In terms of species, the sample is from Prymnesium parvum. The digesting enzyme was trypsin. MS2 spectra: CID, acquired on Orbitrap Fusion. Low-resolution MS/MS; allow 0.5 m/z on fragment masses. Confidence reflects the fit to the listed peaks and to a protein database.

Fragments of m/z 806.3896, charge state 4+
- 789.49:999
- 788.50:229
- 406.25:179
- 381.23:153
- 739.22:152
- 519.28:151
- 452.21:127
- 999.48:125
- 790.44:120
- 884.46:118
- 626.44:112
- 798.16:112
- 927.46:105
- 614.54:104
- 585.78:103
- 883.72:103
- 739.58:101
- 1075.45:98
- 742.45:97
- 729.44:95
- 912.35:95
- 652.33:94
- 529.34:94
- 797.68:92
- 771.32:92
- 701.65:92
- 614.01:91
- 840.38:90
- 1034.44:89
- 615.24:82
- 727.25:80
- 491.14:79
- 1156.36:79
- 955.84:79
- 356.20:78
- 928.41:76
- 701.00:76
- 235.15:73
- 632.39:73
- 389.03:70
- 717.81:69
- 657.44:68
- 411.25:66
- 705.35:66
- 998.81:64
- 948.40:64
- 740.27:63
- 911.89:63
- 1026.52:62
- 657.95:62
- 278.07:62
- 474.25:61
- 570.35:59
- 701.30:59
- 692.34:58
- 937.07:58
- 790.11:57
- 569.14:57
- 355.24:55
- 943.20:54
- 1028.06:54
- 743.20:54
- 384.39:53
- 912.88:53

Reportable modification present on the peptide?
The answer is no.

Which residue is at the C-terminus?
K, lysine.

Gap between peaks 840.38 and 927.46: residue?
Delta = 87.08; match: serine (S) (residue mass 87.03).

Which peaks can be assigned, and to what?
381.23 -> y3, 452.21 -> y4, 927.46 -> y9, 614.54 -> y13^2, 585.78 -> b12^2, 883.72 -> y19^2, 742.45 -> b7, 729.44 -> b16^2, 912.35 -> y20^2, 652.33 -> y6, 614.01 -> b13^2, 840.38 -> y8, 1034.44 -> b23^2, 928.41 -> y9 M+1, 701.00 -> b15^2, 657.44 -> b14^2

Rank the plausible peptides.
- KKPTSSLPSGGEGSSGPPTDGAATGASTSEAAPHK (0.99)